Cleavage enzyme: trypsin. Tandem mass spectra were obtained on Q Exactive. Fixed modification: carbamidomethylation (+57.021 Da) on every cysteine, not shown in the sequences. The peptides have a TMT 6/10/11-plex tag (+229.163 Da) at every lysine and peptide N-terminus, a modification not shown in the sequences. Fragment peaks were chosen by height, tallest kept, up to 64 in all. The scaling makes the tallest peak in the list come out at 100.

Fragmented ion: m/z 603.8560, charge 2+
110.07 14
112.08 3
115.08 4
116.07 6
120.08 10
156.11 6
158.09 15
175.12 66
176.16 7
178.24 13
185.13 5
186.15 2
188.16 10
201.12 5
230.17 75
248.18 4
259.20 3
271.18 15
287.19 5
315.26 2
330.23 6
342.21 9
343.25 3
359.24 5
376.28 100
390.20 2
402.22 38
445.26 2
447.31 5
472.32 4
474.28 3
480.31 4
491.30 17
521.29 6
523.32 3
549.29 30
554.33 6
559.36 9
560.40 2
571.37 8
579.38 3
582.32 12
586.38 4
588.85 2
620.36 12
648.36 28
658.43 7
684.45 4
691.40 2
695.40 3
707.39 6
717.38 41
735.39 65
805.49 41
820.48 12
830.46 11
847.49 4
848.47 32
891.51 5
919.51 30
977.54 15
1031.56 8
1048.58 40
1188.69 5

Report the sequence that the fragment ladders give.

With m/z 603.8560 and charge 2+, the precursor has a neutral mass of 1205.697 Da.

With water plus a proton (19.018) as the starting point, the y ladder from the C-terminus reads:
y1 175.12: +156.10 = R
y3 359.24: +184.12 = possibly A + L/I
y4 472.32: +113.08 = L/I
y5 559.36: +87.04 = S
y6 658.43: +99.07 = V
y7 805.49: +147.06 = F
The whole peptide (MH+) lies 401.21 above the last y ion, matching possibly D + G, after taking off the terminal +229.16

b series, read from the N-terminus, beginning at a proton (1.007):
b1 287.19: +286.18 = G with the terminal +229.16
b2 402.22: +115.03 = D
b3 549.29: +147.07 = F
b4 648.36: +99.07 = V
b5 735.39: +87.03 = S
b6 848.47: +113.08 = L/I
b7 919.51: +71.04 = A
End of the b ladder to MH+ - H2O: 269.18 = possibly L/I + R

The complement of y 175.12 lies 113.08 from b 919.51: L/I

Peptide match GDFVSLALR; calc. mass 1205.697 Da. These steps cannot tell L from I.

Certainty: confident, 99%
Assigned peaks:
* 120.08 = Imm-F
* 158.09 = y1-NH3
* 175.12 = y1
* 185.13 = LA internal
* 201.12 = SL internal
* 230.17 = whole tag
* 259.20 = a1
* 271.18 = y2-NH3
* 287.19 = b1
* 342.21 = y3-NH3
* 359.24 = y3
* 402.22 = b2
* 472.32 = y4
* 521.29 = a3
* 549.29 = b3
* 559.36 = y5
* 620.36 = a4
* 648.36 = b4
* 658.43 = y6
* 707.39 = a5
* 717.38 = b5-H2O
* 735.39 = b5
* 805.49 = y7
* 820.48 = a6
* 830.46 = b6-H2O
* 848.47 = b6
* 891.51 = a7
* 919.51 = b7